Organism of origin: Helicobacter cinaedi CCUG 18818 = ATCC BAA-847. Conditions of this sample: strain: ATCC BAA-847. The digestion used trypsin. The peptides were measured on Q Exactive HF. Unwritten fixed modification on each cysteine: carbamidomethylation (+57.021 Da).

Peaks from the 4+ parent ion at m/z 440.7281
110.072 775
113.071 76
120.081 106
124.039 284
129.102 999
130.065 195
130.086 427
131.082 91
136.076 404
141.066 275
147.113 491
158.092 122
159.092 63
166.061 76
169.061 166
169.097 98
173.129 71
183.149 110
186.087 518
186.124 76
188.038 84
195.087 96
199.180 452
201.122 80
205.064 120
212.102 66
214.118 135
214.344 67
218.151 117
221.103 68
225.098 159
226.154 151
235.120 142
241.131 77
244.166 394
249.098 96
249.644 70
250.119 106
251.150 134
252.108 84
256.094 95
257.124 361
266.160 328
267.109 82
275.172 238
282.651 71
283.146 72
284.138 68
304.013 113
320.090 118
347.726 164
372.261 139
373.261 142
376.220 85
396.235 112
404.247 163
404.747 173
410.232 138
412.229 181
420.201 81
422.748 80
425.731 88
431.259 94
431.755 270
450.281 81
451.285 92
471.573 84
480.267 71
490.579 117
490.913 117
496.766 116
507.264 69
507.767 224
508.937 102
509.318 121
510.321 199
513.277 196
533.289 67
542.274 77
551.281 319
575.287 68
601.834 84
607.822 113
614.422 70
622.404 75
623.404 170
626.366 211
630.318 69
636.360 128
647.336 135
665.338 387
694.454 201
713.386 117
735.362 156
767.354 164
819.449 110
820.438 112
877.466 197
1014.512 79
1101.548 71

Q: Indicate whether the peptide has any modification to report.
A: Yes, oxidation on M4.

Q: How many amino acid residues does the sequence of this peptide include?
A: Its length is 17 residues.

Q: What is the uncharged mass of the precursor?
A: 1758.883 Da, where the mass equals 4 times (m/z − 1.00728).

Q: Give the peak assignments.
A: 147.11 is y1, 218.15 is y2, 275.17 is y3, 412.23 is y4, 513.28 is y5, 626.37 is y6, 820.44 is y8, 877.47 is y9, 1014.51 is y10, 507.77 is y10(2+), 1101.55 is y11, 551.28 is y11(2+), 607.82 is y12(2+), 665.34 is y13(2+), 767.35 is y15(2+), 129.10 is y1-18, 130.09 is y1-17, 201.12 is y2-17, 542.27 is y11-18(2+), 735.36 is y15-64(2+), 199.18 is a2, 252.11 is int(HGG), 320.09 is int(GM(+15.99)D), 110.07 is imm. H

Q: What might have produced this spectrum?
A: ILGM(+15.99)DLSHGGHLTHGAK
Est. probability: 99%

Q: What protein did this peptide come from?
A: Serine hydroxymethyltransferase (glyA, A0ABN0BBL3), residues 113 to 129.

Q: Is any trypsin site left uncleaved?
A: No, none.